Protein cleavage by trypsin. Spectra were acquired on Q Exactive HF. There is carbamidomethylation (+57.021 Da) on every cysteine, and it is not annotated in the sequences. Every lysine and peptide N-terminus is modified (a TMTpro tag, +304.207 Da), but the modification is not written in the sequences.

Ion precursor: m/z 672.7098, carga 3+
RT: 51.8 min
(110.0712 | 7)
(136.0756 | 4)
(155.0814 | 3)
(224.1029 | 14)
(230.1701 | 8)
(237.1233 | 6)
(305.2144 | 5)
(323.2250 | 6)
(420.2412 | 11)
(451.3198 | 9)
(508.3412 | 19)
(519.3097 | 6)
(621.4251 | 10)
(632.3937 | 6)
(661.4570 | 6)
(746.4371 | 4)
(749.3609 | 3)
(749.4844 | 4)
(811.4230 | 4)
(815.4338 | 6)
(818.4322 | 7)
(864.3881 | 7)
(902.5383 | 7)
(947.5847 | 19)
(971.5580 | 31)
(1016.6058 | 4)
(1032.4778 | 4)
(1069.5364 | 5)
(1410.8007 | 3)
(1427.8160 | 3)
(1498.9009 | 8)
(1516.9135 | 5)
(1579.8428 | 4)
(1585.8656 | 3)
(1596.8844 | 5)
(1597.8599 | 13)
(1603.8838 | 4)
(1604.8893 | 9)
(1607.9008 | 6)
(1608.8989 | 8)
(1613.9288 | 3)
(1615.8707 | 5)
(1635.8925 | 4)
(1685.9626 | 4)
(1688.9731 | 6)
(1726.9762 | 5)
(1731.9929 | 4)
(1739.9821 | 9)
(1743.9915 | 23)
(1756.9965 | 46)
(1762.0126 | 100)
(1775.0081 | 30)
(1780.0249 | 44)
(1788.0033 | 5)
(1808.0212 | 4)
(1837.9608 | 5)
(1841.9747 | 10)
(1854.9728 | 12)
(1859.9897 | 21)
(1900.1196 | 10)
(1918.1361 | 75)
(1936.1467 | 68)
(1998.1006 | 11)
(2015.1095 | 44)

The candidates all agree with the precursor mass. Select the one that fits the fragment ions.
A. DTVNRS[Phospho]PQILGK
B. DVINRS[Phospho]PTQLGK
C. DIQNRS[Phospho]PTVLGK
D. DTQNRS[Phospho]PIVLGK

B, sequence DVINRS[Phospho]PTQLGK. Matched b and y ion counts: 5 for A, 12 for B, 5 for C and 5 for D.

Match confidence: 0.99
Assigned peaks: b6-H3PO4 (971.5580), y6 (947.5847), y2 (508.3412), b1 (420.2412), y3 (621.4251), y1 (451.3198), y11-H3PO4 (1498.9009), b5 (902.5383), b3 (632.3937), b2 (519.3097), tag ion (305.2144), b6 (1069.5364), y11 (1596.8844), y7-H3PO4 (1016.6058), b4 (746.4371), y4 (749.4844), y11-NH3 (1579.8428), b10-H3PO4 (1410.8007)